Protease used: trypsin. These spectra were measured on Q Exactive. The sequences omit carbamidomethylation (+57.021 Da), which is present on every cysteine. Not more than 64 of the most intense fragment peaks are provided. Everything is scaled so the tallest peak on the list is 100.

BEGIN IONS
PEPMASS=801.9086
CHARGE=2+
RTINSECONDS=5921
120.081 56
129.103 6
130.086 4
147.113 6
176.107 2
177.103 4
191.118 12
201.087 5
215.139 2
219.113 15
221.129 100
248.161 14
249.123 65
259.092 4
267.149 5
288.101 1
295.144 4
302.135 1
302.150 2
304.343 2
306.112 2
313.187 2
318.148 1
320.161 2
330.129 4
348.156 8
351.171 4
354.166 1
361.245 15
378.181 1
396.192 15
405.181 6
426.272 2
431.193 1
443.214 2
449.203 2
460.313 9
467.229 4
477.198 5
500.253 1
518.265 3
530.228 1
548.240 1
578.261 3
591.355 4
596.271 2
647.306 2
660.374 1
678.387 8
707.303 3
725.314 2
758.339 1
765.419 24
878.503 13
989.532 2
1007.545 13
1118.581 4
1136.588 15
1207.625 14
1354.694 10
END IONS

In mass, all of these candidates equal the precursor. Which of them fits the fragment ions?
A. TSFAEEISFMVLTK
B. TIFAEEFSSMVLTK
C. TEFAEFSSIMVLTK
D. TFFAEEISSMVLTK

Candidate D. b and y ions matched: 5 for A, 8 for B, 8 for C and 17 for D.

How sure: 99%
Peak annotations: a_2 221.129; b_2 249.123; F immonium 120.081; y_7 765.419; y_3 361.245; b_3 396.192; y_10 1136.588; int FA 219.113; y_2 248.161; y_11 1207.625; y_8 878.503; y_9 1007.545; int FA-CO 191.118; y_12 1354.694; y_4 460.313; y_6 678.387; int FAE 348.156; y_1 147.113; y_1-H2O 129.103; int SSMV 405.181; int FAEE 477.198; int AE 201.087; int FF-CO 267.149; y_5 591.355; int EE 259.092; b_4 467.229; int AEE 330.129; int FF 295.144; y_10-H2O 1118.581; y_1-NH3 130.086; b_5-H2O 578.261; b_6-H2O 707.303; int SSM 306.112; b_5 596.271; b_6 725.314; y_9-H2O 989.532; int LT 215.139; int AEEI 443.214; int SMV 318.148; int SSM-H2O 288.101; y_6-H2O 660.374; b_3-H2O 378.181